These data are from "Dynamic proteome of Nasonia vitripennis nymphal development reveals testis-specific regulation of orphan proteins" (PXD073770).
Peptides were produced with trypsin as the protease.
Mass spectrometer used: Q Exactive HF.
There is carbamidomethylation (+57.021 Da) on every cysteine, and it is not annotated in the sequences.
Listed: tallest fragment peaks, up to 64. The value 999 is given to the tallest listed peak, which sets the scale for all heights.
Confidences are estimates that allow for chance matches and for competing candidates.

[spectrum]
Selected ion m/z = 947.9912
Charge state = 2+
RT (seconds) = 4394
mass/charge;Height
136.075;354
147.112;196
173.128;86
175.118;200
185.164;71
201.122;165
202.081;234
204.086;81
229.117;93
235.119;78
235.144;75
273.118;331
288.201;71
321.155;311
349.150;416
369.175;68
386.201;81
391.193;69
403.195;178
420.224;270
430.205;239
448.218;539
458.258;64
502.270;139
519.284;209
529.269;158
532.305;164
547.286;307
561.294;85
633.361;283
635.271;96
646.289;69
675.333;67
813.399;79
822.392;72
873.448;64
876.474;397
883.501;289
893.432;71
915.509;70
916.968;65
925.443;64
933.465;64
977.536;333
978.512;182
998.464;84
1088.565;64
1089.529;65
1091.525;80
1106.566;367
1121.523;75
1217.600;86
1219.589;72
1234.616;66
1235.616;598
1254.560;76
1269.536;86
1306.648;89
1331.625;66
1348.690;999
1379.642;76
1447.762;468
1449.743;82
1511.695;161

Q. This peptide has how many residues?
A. Length: 19 residues.

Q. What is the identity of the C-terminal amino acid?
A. That is lysine (K).

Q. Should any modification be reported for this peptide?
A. No, there is none to report.

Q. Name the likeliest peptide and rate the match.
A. SGGFVVLEETGSVTSNAIK
Assignment confidence: near certain, 99%

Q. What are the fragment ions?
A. y1 (147.112) | y5 (532.305) | y6 (633.361) | y9 (876.474) | y10 (977.536) | y11 (1106.566) | y12 (1235.616) | y13 (1348.690) | y14 (1447.762) | b3 (202.081) | b4 (349.150) | b5 (448.218) | b6 (547.286) | y11-18 (1088.565) | y11-17 (1089.529) | y12-18 (1217.600) | b5-18 (430.205) | b6-18 (529.269) | a4 (321.155) | a5 (420.224) | VT-28 internal (173.128) | VT internal (201.122) | SNA internal (273.118) | SNAI internal (386.201)

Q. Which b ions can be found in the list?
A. b3, b4, b5 and b6.